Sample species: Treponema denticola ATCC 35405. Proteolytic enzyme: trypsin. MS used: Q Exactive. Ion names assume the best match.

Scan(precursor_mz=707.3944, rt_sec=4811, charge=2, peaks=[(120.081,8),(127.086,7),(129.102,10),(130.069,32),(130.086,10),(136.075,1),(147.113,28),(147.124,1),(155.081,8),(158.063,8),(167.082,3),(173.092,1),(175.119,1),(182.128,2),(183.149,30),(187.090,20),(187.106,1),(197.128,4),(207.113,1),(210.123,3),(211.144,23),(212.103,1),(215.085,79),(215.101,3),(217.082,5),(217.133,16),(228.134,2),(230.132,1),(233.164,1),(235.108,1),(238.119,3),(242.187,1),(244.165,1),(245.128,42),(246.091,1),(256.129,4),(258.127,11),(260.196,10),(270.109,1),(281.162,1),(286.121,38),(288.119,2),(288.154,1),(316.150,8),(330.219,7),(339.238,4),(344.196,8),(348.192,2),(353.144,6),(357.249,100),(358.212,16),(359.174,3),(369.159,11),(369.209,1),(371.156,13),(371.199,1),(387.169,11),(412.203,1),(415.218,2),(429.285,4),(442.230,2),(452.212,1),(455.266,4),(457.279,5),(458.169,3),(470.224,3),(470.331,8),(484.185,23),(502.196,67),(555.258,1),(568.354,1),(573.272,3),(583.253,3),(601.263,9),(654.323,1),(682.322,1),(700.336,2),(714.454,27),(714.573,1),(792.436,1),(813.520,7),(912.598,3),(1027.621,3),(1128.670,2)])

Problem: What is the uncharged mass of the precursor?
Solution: 1412.774 Da; that is (m/z − 1.00728) times 2.

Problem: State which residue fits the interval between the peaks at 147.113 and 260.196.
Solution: The peaks are 113.083 apart, matching leucine or isoleucine (L/I) with residue mass 113.084.

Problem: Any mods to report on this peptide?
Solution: Yes, it has an acetaldehyde adduct on the N-terminus.

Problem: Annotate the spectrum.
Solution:
147.113 → y1 +K
260.196 → y2 +I
357.249 → y3 +P
470.331 → y4 +I
714.454 → y6 +PF
813.520 → y7 +V
912.598 → y8 +V
1027.621 → y9 +D
1128.670 → y10 +T
158.063 → b1 +[+26.0157]-M
215.085 → b2 +G
286.121 → b3 +A
387.169 → b4 +T
502.196 → b5 +D
601.263 → b6 +V
700.336 → b7 +V
129.102 → y1-18
130.086 → y1-17
242.187 → y2-18
339.238 → y3-18
369.159 → b4-18
484.185 → b5-18
583.253 → b6-18
682.322 → b7-18
130.069 → a1
187.090 → a2
258.127 → a3
359.174 → a4
573.272 → a6
155.081 → AT-18 internal
173.092 → AT internal
183.149 → IP-28 internal
187.106 → DV-28 internal
197.128 → VP internal
211.144 → IP internal
215.101 → DV internal
217.082 → TD internal
217.133 → PF-28 internal
245.128 → PF internal
270.109 → ATD-18 internal
288.119 → ATD internal
316.150 → TDV internal
344.196 → VPF internal
358.212 → PFI internal
415.218 → TDVV internal
455.266 → PFIP internal
457.279 → VPFI internal
120.081 → imm F

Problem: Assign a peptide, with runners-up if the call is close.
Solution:
1. [+26.0157]-MGATDVVPFIPIK (probable, 90%)

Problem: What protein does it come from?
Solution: glutamate formimidoyltransferase (TDE_0296, Q73QZ7), residues 86 to 98.

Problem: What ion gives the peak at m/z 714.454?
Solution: m/z 714.454, ion y6, the last 6 residues (PFIPIK), charge 1+.

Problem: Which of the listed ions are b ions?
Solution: b1, b2, b3, b4, b5, b6 and b7.